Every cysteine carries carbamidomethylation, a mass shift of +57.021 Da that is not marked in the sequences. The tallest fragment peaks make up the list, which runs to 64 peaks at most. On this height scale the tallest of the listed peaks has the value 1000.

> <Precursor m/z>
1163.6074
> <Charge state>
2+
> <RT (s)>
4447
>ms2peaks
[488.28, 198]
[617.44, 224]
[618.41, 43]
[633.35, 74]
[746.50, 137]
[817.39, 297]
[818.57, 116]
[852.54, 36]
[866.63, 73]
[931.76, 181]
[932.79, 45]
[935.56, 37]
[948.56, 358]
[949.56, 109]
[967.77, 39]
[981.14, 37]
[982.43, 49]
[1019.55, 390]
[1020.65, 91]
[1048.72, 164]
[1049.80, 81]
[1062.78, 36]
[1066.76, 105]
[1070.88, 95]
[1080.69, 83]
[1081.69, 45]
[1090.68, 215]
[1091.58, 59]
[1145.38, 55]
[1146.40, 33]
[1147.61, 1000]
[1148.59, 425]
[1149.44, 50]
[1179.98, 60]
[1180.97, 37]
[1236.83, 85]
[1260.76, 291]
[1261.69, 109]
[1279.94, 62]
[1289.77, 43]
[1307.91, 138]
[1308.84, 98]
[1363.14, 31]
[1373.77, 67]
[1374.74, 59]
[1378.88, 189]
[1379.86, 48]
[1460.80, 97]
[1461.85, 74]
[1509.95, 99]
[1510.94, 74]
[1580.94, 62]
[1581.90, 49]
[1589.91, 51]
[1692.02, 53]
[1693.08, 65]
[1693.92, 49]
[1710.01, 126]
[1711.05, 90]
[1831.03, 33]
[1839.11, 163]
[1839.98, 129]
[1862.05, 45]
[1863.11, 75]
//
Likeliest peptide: VSPIVLQESLIGAAMAEEPDTR
How sure: very likely, 90%
Share of listed intensity explained: 87%
Bond coverage: 14 of 21
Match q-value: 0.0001
Taxon: Trypanosoma brucei
Order taken from the database: V1-S2, P3-V5, L6-Q7, P19-R22
Explained peaks: {"488.28": "y4", "617.44": "y5", "618.41": "y5 isotope", "746.50": "y6", "817.39": "y7", "818.57": "y7 isotope", "866.63": "b8", "935.56": "b9-H2O", "948.56": "y8", "949.56": "y8 isotope", "1019.55": "y9", "1020.65": "y9 isotope", "1048.72": "b10-H2O", "1066.76": "b10", "1070.88": "y20++", "1090.68": "y10", "1091.58": "y10 isotope", "1147.61": "y11", "1148.59": "y11 isotope", "1179.98": "b11", "1180.97": "b11 isotope", "1236.83": "b12", "1260.76": "y12", "1261.69": "y12 isotope", "1279.94": "a13", "1289.77": "b13-H2O", "1307.91": "b13", "1308.84": "b13 isotope", "1373.77": "y13", "1374.74": "y13 isotope", "1378.88": "b14", "1379.86": "b14 isotope", "1460.80": "y14", "1461.85": "y14 isotope", "1509.95": "b15", "1510.94": "b15 isotope", "1580.94": "b16", "1581.90": "b16 isotope", "1589.91": "y15", "1692.02": "b17-H2O", "1693.08": "b17-NH3", "1693.92": "b17-NH3 isotope", "1710.01": "b17", "1711.05": "b17 isotope", "1831.03": "y17", "1839.11": "b18", "1839.98": "b18 isotope"}

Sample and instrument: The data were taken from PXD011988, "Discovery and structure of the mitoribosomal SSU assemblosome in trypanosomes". This sample is of Trypanosoma brucei brucei TREU927 origin. The proteins were cleaved with trypsin. The mass spectrometer used for acquisition was LTQ Orbitrap Elite. MS2 resolution: low (0.5 m/z tolerance).